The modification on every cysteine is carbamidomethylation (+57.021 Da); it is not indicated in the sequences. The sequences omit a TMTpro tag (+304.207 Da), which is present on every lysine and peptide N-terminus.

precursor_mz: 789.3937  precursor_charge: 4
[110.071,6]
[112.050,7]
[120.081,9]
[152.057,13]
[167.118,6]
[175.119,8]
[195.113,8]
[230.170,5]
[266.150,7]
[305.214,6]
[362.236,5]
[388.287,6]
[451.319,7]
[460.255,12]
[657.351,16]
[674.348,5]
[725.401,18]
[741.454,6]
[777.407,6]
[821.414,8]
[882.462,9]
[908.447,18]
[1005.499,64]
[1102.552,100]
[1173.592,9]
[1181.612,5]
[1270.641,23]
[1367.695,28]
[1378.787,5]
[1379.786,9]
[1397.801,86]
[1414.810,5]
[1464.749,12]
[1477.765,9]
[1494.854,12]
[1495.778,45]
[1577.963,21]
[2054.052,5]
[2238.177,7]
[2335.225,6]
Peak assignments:
120.081 → immonium F
167.118 → int. PP-28
175.119 → y1
195.113 → int. PP
266.150 → int. PPA
305.214 → whole tag
362.236 → b1
460.255 → int. PPPPA
657.351 → b4-98
674.348 → y5
821.414 → y6
882.462 → b6-98
908.447 → y7
1005.499 → y8
1102.552 → y9
1173.592 → y10
1270.641 → y11
1367.695 → y12
1464.749 → y13
1495.778 → b8-98
Plausible peptides:
1. GPES[+79.9663]PQKT[+79.9663]PPPPAPPSFEEQLR: almost certain, 99%
Mods: phosphorylation on S4 and phosphorylation on T8 | Chemical formula: C123[13C]14H216N30[15N]4O46P2 | Precursor mass error: +0.7 ppm | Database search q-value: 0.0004 | Protein: Ankyrin repeat domain 13 family, member D (Predicted) (Ankrd13d, A6HYX0) | Order taken from the database: P2-P9, E18-L21

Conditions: This one is from Rattus norvegicus. Sample details: material: hippocampus; time: young adult (8 weeks old at start); extract: phosphopeptide enrichment; tmt mix: ethanol gavage and water gavage rats; fraction: 10. The sample was digested using trypsin. Mass spectrometer used: Q Exactive HF.